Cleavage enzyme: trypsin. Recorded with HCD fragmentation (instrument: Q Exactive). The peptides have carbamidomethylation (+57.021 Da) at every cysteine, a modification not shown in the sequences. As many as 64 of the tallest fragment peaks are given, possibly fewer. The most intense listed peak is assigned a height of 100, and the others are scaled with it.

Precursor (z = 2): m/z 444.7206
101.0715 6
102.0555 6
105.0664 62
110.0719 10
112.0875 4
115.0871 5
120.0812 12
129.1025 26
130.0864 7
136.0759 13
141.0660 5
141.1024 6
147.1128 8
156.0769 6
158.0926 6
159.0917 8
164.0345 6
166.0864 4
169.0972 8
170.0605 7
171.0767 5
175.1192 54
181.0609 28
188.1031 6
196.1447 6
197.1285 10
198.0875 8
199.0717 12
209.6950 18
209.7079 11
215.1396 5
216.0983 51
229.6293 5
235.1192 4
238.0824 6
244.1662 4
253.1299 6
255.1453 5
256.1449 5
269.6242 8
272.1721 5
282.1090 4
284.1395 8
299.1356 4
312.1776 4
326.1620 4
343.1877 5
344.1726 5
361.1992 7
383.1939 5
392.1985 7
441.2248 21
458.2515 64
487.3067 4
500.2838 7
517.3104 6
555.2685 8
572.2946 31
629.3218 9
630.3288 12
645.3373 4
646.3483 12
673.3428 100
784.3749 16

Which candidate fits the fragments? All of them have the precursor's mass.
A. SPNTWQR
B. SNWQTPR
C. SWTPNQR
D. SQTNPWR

D fits best. Matches (b and y ions) = 2 for A, 2 for B, 1 for C and 6 for D.

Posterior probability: 99%
Identified fragments:
- 175.1192: y1
- 361.1992: y2
- 458.2515: y3
- 572.2946: y4
- 673.3428: y5
- 216.0983: b2
- 158.0926: y1-17
- 343.1877: y2-18
- 344.1726: y2-17
- 441.2248: y3-17
- 555.2685: y4-17
- 784.3749: y6-17
- 392.1985: y6-18(2+)
- 198.0875: b2-18
- 199.0717: b2-17
- 299.1356: b3-18
- 188.1031: a2
- 256.1449: int(PW-28)
- 284.1395: int(PW)
- 101.0715: Q immonium
- 112.0875: R-17 immonium
- 159.0917: W immonium